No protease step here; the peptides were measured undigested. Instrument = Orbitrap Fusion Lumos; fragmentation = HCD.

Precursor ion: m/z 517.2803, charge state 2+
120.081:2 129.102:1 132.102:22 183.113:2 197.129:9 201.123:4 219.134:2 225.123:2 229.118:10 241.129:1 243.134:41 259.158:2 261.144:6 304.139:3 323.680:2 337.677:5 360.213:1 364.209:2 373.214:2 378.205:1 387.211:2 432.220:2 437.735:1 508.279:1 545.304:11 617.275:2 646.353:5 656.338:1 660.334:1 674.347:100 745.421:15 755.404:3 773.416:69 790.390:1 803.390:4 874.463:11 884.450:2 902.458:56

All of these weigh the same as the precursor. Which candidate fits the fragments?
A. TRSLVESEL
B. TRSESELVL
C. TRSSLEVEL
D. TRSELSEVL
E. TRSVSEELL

TRSSLEVEL, listed as C. The number of matched b and y ions is 5 for A, 3 for B, 10 for C, 6 for D and 3 for E.

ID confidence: 99%
Interpreted peaks: y1 at 132.102, y2 at 261.144, y3 at 360.213, b4 at 432.220, b5 at 545.304, b6 at 674.347, b6(2+) at 337.677, b7 at 773.416, b7(2+) at 387.211, b8 at 902.458, y2-H2O at 243.134, b2-NH3 at 241.129, b6-H2O at 656.338, b7-H2O at 755.404, b7-H2O(2+) at 378.205, b8-H2O at 884.450, a6 at 646.353, a7 at 745.421, a8 at 874.463, parent-H2O(2+) at 508.279, int. SL-H2O at 183.113, int. SL at 201.123, int. EV at 229.118